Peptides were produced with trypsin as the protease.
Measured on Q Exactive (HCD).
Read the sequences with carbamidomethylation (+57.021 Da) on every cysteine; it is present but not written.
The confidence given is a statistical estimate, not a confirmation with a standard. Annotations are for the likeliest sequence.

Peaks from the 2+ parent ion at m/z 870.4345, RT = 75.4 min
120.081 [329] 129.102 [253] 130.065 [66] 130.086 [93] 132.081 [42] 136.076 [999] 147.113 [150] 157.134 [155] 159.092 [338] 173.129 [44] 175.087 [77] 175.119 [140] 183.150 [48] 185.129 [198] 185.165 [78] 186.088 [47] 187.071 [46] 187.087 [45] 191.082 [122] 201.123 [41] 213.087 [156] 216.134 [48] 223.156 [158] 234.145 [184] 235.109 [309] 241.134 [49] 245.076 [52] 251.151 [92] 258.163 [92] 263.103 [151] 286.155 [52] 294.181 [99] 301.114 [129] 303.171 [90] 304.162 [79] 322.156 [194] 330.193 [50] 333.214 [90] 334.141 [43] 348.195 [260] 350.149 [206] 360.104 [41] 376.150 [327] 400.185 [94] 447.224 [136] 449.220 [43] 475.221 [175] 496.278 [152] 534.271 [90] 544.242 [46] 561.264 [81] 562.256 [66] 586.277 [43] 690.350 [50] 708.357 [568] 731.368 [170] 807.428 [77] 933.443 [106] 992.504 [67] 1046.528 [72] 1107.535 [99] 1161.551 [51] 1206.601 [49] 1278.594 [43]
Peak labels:
147.113	y1
234.145	y2
333.214	y3
496.278	y4
708.357	y6
807.428	y7
992.504	y9
1107.535	y10
1206.601	y11
185.129	b2
348.195	b3
534.271	b4
933.443	b8
129.102	y1-H2O
130.086	y1-NH3
216.134	y2-H2O
690.350	y6-H2O
157.134	a2
186.088	internal-GQ
213.087	internal-PD
286.155	internal-WV
301.114	internal-DGQ
322.156	internal-YW-CO
350.149	internal-YW
376.150	internal-PDY
400.185	internal-VDGQ
449.220	internal-YWV
475.221	internal-VPDY
136.076	Y immonium
159.092	W immonium
Interpretation: ALYWVDGQVPDYVSK
Certainty: very high
Next best: none
Mods: none | Mass error: -1.3 ppm | Matched intensity: 64% | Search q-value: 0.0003